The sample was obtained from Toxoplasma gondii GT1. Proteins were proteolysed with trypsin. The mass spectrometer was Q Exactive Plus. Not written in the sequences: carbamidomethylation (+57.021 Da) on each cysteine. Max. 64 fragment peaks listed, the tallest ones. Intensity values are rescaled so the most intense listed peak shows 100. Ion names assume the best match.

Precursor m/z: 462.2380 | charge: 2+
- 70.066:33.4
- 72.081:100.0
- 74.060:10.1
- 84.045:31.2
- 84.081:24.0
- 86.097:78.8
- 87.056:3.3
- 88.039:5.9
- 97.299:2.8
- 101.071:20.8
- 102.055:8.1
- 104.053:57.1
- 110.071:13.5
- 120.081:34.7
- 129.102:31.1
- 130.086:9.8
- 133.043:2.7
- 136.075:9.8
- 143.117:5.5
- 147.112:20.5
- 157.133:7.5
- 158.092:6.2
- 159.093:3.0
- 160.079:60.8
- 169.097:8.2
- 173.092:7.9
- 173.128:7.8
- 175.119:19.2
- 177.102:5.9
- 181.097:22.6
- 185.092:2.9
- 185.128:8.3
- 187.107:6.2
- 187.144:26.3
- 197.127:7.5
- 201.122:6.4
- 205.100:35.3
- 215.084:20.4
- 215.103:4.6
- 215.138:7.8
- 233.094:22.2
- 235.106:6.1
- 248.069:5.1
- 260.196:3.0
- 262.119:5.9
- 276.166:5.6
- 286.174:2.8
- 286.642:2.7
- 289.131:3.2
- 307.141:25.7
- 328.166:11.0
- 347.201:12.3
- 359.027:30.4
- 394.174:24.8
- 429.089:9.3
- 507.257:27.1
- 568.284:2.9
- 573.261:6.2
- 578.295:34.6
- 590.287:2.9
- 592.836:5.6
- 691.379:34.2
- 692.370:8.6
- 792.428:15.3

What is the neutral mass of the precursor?
922.461 Da, where the mass equals 2 times (m/z − 1.00728).

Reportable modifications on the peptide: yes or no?
No.

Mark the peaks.
74.060,imm(T)
84.081,imm(K-17)
86.097,imm(L/I)
104.053,imm(M)
129.102,y1-18
130.086,y1-17
133.043,imm(C(cam))
147.112,y1
205.100,a2
215.084,b2-18
233.094,b2
286.174,int(TLA)
289.131,y2-18
307.141,y2
328.166,b3-18
394.174,y3
507.257,y4
578.295,y5
691.379,y6
792.428,y7

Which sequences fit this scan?
MTLALSCK
Chance of being right: 0.99

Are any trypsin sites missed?
Zero.